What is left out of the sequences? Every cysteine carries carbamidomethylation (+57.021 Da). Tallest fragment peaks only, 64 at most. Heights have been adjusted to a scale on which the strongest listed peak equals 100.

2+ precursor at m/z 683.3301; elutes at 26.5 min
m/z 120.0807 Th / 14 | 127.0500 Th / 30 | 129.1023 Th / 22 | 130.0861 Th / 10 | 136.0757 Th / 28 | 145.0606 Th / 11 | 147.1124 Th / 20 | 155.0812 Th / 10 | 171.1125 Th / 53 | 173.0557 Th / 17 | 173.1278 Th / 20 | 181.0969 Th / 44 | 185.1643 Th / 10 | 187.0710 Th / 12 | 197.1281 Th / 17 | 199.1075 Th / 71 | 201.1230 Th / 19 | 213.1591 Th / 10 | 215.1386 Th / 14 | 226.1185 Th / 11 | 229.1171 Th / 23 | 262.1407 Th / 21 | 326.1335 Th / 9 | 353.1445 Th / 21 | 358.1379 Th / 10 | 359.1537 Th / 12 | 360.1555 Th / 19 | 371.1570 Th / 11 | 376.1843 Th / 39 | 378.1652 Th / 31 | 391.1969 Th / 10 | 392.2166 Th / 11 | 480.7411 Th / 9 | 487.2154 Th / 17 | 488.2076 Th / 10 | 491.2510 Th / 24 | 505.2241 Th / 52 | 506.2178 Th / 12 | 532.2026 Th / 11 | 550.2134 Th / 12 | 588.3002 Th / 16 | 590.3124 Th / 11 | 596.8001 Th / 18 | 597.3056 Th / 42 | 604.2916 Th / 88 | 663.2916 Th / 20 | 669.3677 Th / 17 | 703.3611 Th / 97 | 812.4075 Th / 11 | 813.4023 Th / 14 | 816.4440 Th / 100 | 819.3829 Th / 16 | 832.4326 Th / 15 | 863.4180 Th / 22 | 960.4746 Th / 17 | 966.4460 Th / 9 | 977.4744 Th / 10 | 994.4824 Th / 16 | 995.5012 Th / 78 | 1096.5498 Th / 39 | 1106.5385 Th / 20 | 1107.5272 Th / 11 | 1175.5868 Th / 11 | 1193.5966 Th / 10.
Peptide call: unassigned
Observed mass: 1364.646 Da

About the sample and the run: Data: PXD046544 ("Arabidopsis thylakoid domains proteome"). Derived from Arabidopsis thaliana. Conditions of this sample: strain: Col-0; genotype: wild type; material: thylakoid grana fraction. Digested with trypsin. The instrument in this experiment was Q Exactive; ions were fragmented by HCD.